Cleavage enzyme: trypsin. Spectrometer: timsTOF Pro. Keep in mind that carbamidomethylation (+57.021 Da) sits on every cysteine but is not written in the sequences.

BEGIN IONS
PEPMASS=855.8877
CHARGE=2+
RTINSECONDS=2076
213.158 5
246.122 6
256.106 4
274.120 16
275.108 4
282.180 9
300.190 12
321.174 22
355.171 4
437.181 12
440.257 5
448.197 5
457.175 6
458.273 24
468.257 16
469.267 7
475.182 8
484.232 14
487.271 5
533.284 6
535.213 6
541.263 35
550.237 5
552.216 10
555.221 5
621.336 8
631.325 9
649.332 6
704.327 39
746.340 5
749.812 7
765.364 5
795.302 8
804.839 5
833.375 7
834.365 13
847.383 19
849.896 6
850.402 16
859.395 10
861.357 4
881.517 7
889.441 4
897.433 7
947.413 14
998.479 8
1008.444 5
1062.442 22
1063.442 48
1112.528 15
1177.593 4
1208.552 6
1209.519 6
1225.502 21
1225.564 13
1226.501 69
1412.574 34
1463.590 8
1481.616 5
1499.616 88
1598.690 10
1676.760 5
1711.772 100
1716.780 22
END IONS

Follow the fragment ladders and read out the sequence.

The precursor m/z of 855.8877 at charge 2+ translates to a neutral mass of 1709.761 Da.

In the y series, reading runs from the C-terminus and begins at water plus a proton (19.018):
y(n) 321.174: +302.156 = an unassigned stretch
y(n) 484.232: +163.058 = Y
y(n) 541.263: +57.031 = G
y(n) 704.327: +163.064 = Y
y(n) 833.375: +129.048 = E
y(n) 947.413: +114.038 = N
y(n) 1062.442: +115.029 = D
y(n) 1225.502: +163.060 = Y
The last y ion falls 485.27 short of MH+, which corresponds to an unassigned stretch

The b ions, taken from the N-terminus, build up from a proton (1.007):
b2 213.158: +212.151 = a mass that would fit L/I + V
b3 300.190: +87.032 = S
b5 649.332: +349.142 = a mass that would fit W + Y

b 300.190 plus y 1225.502 differs from the neutral mass plus two protons by 186.08 = W

From these steps alone: <gap 212.151>SWYDNEYGY<gap 302.156>.

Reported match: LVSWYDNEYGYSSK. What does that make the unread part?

LV accounts for the 212.151 gap (calc. 212.152).
SSK accounts for the 302.156 gap (calc. 302.159).
Whole peptide: calculated 1709.757 Da, measured 1709.761.

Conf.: near certain
Peaks accounted for: 321.17 = y3; 484.23 = y4; 541.26 = y5; 704.33 = y6; 833.38 = y7; 947.41 = y8; 1062.44 = y9; 1225.50 = y10; 749.81 = y12^2; 213.16 = b2; 300.19 = b3; 649.33 = b5; 282.18 = b3-H2O; 468.26 = b4-H2O; 631.33 = b5-H2O; 746.34 = b6-H2O; 1209.52 = b10-H2O; 621.34 = a5; 847.38 = parent-NH3^2; 437.18 = SWY internal